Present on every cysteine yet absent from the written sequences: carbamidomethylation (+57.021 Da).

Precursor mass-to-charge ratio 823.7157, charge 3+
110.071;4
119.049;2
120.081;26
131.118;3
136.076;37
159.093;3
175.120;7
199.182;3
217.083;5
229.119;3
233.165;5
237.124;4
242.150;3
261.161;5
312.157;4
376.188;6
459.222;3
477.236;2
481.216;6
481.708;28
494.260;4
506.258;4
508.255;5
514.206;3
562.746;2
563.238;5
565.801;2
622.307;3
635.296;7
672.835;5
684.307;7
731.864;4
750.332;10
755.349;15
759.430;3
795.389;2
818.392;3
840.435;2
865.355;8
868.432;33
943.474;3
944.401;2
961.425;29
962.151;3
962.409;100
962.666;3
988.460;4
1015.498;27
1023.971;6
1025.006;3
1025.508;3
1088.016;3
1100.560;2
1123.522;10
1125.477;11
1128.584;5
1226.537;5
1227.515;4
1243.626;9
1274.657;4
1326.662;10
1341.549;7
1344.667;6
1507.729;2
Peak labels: {"y1": 175.120, "y4": 506.258, "y5": 635.296, "y6": 750.332, "y7": 865.355, "y8": 962.409, "y8^2+": 481.708, "y9": 1125.477, "y9^2+": 563.238, "y10": 1226.537, "y11": 1341.549, "b4": 514.206, "b6": 684.307, "b7": 755.349, "b8": 868.432, "b9": 1015.498, "b9^2+": 508.255, "b10": 1128.584, "b11": 1243.626, "b11^2+": 622.307, "b12": 1344.667, "b12^2+": 672.835, "b13": 1507.729, "y8-18": 944.401, "b12-18": 1326.662, "b18-18^2+": 1023.971, "a8": 840.435, "internal DT": 217.083, "internal LD": 229.119, "internal IF-28": 233.165, "internal GLA": 242.150, "internal IF": 261.161, "internal FLD": 376.188, "internal FLDT": 477.236, "immonium H": 110.071, "immonium F": 120.081, "immonium Y": 136.076}
Peptide call: DNFHGLAIFLDTYPN[+0.9840]DETTER (99%)
Modified residues: deamidation on N15
Molecular formula: C109H157N27O39
Calculated mass: 2468.1132 Da
Error: +4.9 ppm
Share of listed intensity explained: 78%
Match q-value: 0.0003
Protein: Vesicular integral-membrane protein VIP36 (Lman2, Q9DBH5)
Protein's organism: Mus musculus
Observed mass: 2468.125 Da
Residues the ladder does not order: D1-H4, G5-L6, T18-E20

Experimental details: Origin (species): Mus musculus. Sample conditions: material: primary myoblasts; genotype: floxed control (Tnf flox); time: 2 days differentiation; extract: cytoplasmic protein fraction. Cleavage enzyme: trypsin. Measured on Orbitrap Exploris 480 (HCD).